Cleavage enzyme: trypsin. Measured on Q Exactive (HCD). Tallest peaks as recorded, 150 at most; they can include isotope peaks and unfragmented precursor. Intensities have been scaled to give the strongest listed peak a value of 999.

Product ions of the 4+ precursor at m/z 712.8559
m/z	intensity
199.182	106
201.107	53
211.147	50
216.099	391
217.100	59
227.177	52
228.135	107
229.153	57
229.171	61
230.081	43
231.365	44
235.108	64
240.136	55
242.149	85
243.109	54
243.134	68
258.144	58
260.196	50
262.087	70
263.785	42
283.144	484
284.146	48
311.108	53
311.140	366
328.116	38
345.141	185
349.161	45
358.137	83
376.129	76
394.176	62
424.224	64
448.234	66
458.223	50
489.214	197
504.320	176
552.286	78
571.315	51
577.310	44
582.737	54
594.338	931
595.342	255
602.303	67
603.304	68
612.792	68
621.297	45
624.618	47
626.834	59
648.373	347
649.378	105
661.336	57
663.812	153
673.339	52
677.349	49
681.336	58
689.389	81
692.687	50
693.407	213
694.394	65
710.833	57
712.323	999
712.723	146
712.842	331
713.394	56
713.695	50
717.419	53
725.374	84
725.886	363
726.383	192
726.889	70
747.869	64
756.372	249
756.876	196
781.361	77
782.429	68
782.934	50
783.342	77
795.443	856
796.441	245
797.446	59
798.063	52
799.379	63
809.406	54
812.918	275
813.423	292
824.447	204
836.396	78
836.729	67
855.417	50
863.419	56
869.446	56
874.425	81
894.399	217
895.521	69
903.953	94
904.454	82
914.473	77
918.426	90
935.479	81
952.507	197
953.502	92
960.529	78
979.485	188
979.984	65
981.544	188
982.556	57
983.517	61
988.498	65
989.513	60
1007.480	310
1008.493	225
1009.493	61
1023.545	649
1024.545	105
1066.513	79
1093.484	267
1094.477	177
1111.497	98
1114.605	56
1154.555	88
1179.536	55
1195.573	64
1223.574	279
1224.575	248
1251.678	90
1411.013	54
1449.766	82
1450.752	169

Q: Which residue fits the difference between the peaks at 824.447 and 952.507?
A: It works out to 128.060, which fits glutamine (Q) (residue mass 128.059).

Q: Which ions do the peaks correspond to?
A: 594.34 (y5) | 693.41 (y6) | 824.45 (y7) | 952.51 (y8) | 1023.55 (y9) | 756.37 (y13 2+) | 812.92 (y14 2+) | 311.14 (b2) | 424.22 (b3) | 552.29 (b4) | 781.36 (b7) | 1111.50 (b10) | 229.15 (y2-NH3) | 577.31 (y5-NH3) | 935.48 (y8-NH3) | 747.87 (y13-NH3 2+) | 1093.48 (b10-H2O) | 283.14 (a2) | 240.14 (GSL-H2O internal) | 243.11 (QGG internal) | 258.14 (GSL internal) | 349.16 (PNH internal) | 358.14 (QGGD internal) | 376.13 (C[Carbamidomethyl]TN internal) | 448.23 (VPNH internal) | 489.21 (IC[Carbamidomethyl]TN internal) | 284.15 (a2 13C) | 595.34 (y5 13C) | 756.88 (y13 2+ 13C) | 813.42 (y14 2+ 13C) | 953.50 (y8 13C) | 1024.55 (y9 13C) | 1094.48 (b10-H2O 13C)

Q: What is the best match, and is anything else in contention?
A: FYIQGGDWGSLIC[Carbamidomethyl]TNIAQMVPNHVK (firm)
Probable second peptide in the scan: SQEILIPTHFFIVLTSC[Carbamidomethyl]K/3 at m/z 711.72, with 216.10 (b2) | 345.14 (b3) | 394.18 (y3) | 458.22 (b4) | 571.32 (b5) | 1114.61 (y9) | 1449.77 (y12)